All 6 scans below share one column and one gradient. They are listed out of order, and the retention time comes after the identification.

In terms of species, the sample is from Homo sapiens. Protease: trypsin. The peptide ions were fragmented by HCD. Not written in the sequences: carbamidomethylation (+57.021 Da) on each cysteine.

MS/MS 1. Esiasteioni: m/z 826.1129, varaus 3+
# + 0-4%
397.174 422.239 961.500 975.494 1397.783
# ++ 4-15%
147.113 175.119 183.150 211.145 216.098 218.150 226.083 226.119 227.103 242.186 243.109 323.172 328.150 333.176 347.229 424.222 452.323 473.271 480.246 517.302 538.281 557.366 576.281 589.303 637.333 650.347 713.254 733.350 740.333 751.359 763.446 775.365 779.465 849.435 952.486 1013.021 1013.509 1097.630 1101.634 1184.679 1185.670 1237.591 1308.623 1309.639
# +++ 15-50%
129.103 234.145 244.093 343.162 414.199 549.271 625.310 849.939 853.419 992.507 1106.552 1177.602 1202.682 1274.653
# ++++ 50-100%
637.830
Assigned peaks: y1 +R (175.119); y5 (625.310); y6 +D (740.333); y7 +L (853.419); y8 +V (952.486); y10 +PQ (1177.602); y10++ (589.303); y11 +P (1274.653); y11++ (637.830); y15++ (849.435); b2 +KI (242.186); b4 +PI (452.323); b7 +PET (779.465); b10 +PPQ (1101.634); b11 +T (1202.682); b4-NH3++ (218.150); b11-H2O (1184.679); internal PPQ (323.172); internal PET (328.150); internal PPQV (422.239); internal TPPQ (424.222); y15++ isotope (849.939)
Rank 1: KIPIPETPPQTPPQVLDSPHQ[Deamidated]R (99%)
RT (min): 44.1

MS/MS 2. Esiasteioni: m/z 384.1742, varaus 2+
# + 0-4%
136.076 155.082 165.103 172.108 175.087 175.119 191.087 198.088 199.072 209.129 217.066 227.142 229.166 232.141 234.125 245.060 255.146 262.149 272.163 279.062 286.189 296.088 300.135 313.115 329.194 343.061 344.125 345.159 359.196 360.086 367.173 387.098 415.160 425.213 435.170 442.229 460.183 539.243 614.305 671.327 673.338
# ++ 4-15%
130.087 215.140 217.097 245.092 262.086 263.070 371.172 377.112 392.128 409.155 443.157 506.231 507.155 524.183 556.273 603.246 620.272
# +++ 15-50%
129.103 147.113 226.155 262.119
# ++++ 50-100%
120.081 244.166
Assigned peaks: y1 +K (147.113); y2 +P (244.166); y3 +D (359.196); y4 +M[Oxidation] (506.231); y5 +N (620.272); b2 +FN (262.119); b3 +M[Oxidation] (409.155); b4 +D (524.183); y1-H2O (129.103); y1-NH3 (130.087); y2-H2O (226.155); y2-NH3 (227.142); y4-CH4SO (442.229); y5-CH4SO (556.273); y5-NH3 (603.246); b2-NH3 (245.092); b3-CH4SO (345.159); b3-NH3 (392.128); b4-CH4SO (460.183); b4-NH3 (507.155); a2 (234.125); internal NM[Oxidation] (262.086); internal M[Oxidation]D (263.070); internal NM[Oxidation]D (377.112); immonium F (120.081)
Rank 1: FNM[Oxidation]DPK (99%)
RT (min): 29.5

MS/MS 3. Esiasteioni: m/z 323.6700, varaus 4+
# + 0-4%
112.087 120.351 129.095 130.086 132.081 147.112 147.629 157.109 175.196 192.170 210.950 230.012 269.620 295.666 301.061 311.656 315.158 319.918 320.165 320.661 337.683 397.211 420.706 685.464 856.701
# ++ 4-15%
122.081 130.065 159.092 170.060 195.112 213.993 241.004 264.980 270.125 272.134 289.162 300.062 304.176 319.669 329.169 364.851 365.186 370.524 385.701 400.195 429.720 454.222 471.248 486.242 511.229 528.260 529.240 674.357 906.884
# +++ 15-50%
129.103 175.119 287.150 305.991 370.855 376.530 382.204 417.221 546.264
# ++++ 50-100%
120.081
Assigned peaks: y1 +R (175.119); y2 +N (289.162); y3 +Q (417.221); y4 +E (546.264); y5 +K (674.357); y5++ (337.683); y8+++ +RQW (382.204); b2 +FR (304.176); y1-H2O (157.109); y2-NH3 (272.134); y3-NH3 (400.195); y4-NH3 (529.240); y5-NH3++ (329.169); y7-NH3++ (486.242); b2-NH3 (287.150); b6-NH3++ (429.720); internal RQW (471.248); immonium R-NH3 (112.087); immonium F (120.081); immonium W (159.092)
Rank 1: FRQWKEQNR (90%)
RT (min): 22.3

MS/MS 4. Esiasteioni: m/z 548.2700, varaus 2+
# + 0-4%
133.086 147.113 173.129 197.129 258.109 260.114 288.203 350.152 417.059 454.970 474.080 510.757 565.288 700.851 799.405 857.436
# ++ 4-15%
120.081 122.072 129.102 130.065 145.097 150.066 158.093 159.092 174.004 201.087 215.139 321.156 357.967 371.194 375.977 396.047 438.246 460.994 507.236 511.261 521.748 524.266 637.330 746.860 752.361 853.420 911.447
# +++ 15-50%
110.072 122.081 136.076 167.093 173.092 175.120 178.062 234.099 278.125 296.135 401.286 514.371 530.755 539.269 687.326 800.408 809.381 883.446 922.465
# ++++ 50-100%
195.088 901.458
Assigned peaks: y1 +R (175.120); y3 +WY (524.266); y4 +Y (687.326); y5 +L (800.408); y6 +T (901.458); b2 +GH (195.088); b3 +T (296.135); y1-NH3 (158.093); y2-NH3 (321.156); y3-NH3 (507.236); y6-H2O (883.446); y7-H2O++ (510.757); b3-H2O (278.125); a2 (167.093); prec-H2O++ (539.269); internal TL-H2O (197.129); internal TL (215.139); internal YW (350.152); immonium H (110.072); immonium Y (136.076); immonium W (159.092)
Rank 1: GHTLYWYR (90%)
RT (min): 61.9

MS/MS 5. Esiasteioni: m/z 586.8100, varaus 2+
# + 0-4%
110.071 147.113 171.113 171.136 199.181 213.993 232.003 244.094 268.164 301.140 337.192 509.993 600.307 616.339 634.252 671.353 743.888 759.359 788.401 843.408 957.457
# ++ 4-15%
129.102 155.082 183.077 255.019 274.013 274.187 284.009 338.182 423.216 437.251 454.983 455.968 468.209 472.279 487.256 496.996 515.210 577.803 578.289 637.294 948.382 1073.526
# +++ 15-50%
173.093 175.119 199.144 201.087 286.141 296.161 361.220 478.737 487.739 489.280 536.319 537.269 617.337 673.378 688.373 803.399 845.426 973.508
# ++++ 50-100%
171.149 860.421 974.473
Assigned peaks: y1 +R (175.119); y2 +Y (338.182); y3 +V (437.251); y4 +V (536.319); y5 +H (673.378); y5++ (337.192); y6 +N[Deamidated] (788.401); y7 +G (845.426); y7++ (423.216); y8 +E (974.473); y8++ (487.739); y9++ +V (537.269); b2 +VV (199.144); b6 (637.294); y8-H2O++ (478.737); a2 (171.149); prec-H2O++ (577.803); prec-NH3++ (578.289); internal VEG (286.141); immonium H (110.071)
Rank 1: VVEGN[Deamidated]HVVYR (99%)
RT (min): 26.1

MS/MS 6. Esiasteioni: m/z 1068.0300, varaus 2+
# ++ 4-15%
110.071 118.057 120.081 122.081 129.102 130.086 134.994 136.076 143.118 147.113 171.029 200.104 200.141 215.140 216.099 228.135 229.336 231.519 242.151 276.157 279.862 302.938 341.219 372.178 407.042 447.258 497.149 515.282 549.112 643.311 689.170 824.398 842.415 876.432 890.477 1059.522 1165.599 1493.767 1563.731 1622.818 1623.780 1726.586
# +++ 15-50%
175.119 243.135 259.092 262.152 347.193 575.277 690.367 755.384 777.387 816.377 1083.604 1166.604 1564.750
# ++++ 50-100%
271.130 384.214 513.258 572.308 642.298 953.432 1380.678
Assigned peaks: y1 +K (147.113); y2 +E (276.157); y3 +A (347.193); y5 +PA (515.282); y6 +G (572.308); y8 +ED (816.377); y9 +H (953.432); y11 +VL (1165.599); y13 +SQ (1380.678); y14 +L (1493.767); y15 +E (1622.818); y16++ +E (876.432); b2 +[Acetyl]-DL (271.130); b3 +L (384.214); b4 +E (513.258); b5 +E (642.298); b6 +L (755.384); b7 +S (842.415); y1-H2O (129.102); y1-NH3 (130.086); b7-H2O (824.398); a2 (243.135); prec-NH3++ (1059.522); internal QV-CO (200.141); internal SQ (216.099); internal QV (228.135); internal EE (259.092); internal QVL (341.219); internal LEE (372.178); immonium H (110.071); y11 isotope (1166.604)
Rank 1: [Acetyl]-DLLEELSQVLHEDGPAAEK (99%)
RT (min): 60.8